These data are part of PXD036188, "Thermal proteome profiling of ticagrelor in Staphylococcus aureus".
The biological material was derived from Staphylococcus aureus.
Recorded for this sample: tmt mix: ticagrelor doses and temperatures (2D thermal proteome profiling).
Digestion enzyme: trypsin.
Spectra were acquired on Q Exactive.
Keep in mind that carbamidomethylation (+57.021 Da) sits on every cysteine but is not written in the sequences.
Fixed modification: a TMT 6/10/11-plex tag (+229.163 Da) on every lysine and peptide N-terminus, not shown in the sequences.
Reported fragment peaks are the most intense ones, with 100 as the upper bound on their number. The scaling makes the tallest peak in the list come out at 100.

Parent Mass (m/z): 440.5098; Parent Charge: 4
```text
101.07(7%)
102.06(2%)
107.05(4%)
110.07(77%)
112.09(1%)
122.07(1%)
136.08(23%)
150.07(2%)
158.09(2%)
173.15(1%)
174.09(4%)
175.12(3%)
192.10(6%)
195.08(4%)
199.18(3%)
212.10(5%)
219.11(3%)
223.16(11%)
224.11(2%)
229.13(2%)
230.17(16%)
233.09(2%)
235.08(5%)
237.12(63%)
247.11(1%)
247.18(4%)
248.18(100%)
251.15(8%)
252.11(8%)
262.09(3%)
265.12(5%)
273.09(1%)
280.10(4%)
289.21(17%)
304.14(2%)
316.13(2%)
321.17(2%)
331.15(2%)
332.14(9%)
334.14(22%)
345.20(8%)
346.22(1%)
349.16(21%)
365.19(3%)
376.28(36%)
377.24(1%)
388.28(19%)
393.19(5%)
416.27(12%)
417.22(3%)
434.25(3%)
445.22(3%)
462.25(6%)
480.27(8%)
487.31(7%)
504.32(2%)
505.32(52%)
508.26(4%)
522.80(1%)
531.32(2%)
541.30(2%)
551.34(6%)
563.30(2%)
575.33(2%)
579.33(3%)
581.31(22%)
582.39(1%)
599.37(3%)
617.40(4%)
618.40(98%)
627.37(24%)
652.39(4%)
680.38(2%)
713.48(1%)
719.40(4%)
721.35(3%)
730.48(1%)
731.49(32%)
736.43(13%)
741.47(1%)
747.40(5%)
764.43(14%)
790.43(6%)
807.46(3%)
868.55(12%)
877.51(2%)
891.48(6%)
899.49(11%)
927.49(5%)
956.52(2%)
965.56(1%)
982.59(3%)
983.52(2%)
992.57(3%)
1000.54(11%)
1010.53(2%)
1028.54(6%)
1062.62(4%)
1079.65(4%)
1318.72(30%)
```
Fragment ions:
m/z 376.28: y1 +K
m/z 505.32: y2 +E
m/z 618.40: y3 +I
m/z 731.49: y4 +I
m/z 868.55: y5 +H
m/z 982.59: y6 +N
m/z 1079.65: y7 +P
m/z 581.31: b3 +TYS
m/z 680.38: b4 +V
m/z 891.48: b6 +PN
m/z 1028.54: b7 +H
m/z 487.31: y2-H2O
m/z 713.48: y4-H2O
m/z 965.56: y6-NH3
m/z 1062.62: y7-NH3
m/z 531.32: y7-H2O 2+
m/z 563.30: b3-H2O
m/z 1010.53: b7-H2O
m/z 652.39: a4
m/z 1000.54: a7
m/z 349.16: internal PNH
m/z 365.19: internal NHI
m/z 462.25: internal PNHI
m/z 575.33: internal PNHII
m/z 102.06: immonium E
m/z 110.07: immonium H
m/z 136.08: immonium Y
m/z 230.17: tag ion
Best candidate: TYSVPNHIIEK
Conf.: 99%
Modifications: only the fixed ones
Chemical formula: C75[13C]8H133N17[15N]2O22
Theoretical neutral mass: 1758.0082 Da
Bond coverage: 8 of 10
Species: Staphylococcus aureus
Order taken from the database: T1-S3